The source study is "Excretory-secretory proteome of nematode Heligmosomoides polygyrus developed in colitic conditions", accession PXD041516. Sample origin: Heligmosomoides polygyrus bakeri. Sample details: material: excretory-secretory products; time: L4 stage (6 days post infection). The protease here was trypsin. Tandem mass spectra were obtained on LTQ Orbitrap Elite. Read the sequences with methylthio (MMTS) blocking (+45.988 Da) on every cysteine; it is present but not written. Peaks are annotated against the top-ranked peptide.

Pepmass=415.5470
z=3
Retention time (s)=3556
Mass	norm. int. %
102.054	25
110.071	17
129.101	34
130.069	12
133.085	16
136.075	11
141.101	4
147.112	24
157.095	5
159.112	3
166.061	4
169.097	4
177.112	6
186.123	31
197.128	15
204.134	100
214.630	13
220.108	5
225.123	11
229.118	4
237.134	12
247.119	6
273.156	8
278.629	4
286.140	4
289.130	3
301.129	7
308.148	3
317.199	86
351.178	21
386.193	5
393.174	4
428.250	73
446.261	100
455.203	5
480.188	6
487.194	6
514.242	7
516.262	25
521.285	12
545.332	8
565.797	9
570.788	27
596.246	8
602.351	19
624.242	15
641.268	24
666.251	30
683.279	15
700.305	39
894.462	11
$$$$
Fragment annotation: y1 at 147.112 | y2 at 204.134 | y3(2+) at 159.112 | y4 at 446.261 | y5 at 545.332 | y6 at 602.351 | y8 at 894.462 | y9(2+) at 516.262 | y10(2+) at 565.797 | b3 at 351.178 | b4 at 514.242 | b6 at 700.305 | y4-18 at 428.250 | y4-18(2+) at 214.630 | b6-17 at 683.279 | a2 at 186.123 | int VE at 229.118 | int VH at 237.134 | int EGV at 286.140 | int HY at 301.129 | int HYEG at 487.194 | E immonium at 102.054 | H immonium at 110.071 | Y immonium at 136.075
Possible sequences:
  NVHYEGVELGK: confident
Modified residues: none
Elemental formula: C55H85N15O18
Calculated mass: 1243.6197 Da
Error: -0.4 ppm
Backbone bonds with an ion: 10 of 10
Observed mass: 1243.619 Da